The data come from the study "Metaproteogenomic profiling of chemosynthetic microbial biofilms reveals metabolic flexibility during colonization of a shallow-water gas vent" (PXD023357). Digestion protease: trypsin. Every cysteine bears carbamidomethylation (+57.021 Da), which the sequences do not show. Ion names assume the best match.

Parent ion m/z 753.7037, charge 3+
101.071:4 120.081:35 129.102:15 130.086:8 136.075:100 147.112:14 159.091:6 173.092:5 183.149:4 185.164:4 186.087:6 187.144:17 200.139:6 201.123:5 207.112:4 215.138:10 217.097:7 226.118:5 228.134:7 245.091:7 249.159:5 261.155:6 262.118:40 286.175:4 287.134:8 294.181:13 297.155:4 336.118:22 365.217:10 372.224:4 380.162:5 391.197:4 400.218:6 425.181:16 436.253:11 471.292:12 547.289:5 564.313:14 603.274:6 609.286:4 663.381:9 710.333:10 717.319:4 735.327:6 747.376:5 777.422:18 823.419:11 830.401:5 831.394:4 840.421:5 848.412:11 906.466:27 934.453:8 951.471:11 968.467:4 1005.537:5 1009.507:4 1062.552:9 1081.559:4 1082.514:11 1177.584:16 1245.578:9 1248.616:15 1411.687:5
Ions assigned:
immonium Q	101.071
immonium F	120.081
y1-18	129.102
y1-17	130.086
immonium Y	136.075
y1	147.112
internal TA	173.092
internal AN	186.087
internal LT-28	187.144
internal NI-28	200.139
internal LT	215.138
internal NI	228.134
internal LTA	286.175
internal TAN	287.134
y2	294.181
b3	336.118
y3	365.217
internal NIY	391.197
internal LTAN	400.218
y4	436.253
y5-17	547.289
y5	564.313
b6-18	603.274
y6	663.381
b7-18	717.319
b7	735.327
y7	777.422
b8-18	830.401
b8-17	831.394
b8	848.412
y8	906.466
y9	1005.537
y10	1062.552
b10	1082.514
y11	1177.584
y12	1248.616
y13	1411.687
First choice: DGYLTANIYAN(+0.98)GVENVQAAFK
ID confidence: confident
Calculated monoisotopic mass: 2258.0855 Da; Precursor error: +1.7 ppm; Bonds covered: 15 of 20; Observed mass: 2258.089 Da